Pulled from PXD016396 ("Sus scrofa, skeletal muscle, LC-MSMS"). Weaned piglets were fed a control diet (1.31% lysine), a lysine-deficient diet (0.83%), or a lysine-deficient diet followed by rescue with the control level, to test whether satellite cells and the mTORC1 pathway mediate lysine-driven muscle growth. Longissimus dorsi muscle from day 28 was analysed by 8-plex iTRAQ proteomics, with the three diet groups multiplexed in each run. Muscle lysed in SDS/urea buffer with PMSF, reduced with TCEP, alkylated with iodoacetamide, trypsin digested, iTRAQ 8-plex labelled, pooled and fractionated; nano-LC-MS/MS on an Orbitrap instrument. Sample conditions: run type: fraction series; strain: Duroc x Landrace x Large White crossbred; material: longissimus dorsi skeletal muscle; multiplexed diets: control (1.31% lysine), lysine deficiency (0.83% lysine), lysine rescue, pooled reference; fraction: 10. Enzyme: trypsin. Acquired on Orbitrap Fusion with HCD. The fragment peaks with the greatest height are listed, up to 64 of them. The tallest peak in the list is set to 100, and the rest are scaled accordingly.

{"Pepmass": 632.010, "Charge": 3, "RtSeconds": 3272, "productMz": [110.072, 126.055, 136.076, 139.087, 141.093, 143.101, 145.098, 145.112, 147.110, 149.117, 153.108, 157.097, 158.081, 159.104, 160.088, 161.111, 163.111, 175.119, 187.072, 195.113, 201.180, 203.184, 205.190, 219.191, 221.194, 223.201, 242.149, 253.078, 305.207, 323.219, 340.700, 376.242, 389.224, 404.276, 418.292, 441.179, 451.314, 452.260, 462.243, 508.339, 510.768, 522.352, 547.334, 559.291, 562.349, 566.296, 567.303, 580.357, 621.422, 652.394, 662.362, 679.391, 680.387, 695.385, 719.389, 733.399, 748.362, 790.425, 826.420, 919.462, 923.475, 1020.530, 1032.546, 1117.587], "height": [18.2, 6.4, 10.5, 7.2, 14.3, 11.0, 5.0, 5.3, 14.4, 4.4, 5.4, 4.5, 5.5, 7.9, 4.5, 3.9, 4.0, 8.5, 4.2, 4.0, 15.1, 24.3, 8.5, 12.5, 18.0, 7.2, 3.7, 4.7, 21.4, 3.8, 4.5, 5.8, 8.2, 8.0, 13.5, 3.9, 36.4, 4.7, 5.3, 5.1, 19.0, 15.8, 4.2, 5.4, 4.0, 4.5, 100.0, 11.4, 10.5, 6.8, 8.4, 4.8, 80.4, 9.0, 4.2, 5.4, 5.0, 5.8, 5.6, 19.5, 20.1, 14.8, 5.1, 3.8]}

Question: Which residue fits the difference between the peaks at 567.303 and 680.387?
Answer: A residue mass of 113.084, that of leucine or isoleucine (L/I), matches the observed gap of 113.084.

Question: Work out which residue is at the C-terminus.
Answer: K = lysine.

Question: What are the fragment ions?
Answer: y1 +K(+304.21) 451.314; y2 +E 580.357; y3 +D 695.385; y4 +M 826.420; y5 +P 923.475; y5++ 462.243; y6 +P 1020.530; y6++ 510.768; y7 +P 1117.587; y7++ 559.291; b2 +(+304.21)-FD 567.303; b3 +I 680.387; y2-H2O 562.349; a3 652.394; internal PP 195.113; internal PPMD 441.179

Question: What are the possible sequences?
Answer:
* (+304.21)-FDIPPPPMDEK(+304.21) (very strong)

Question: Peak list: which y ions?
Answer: y1, y2, y3, y4, y5, y6 and y7.

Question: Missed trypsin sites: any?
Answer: No site was missed.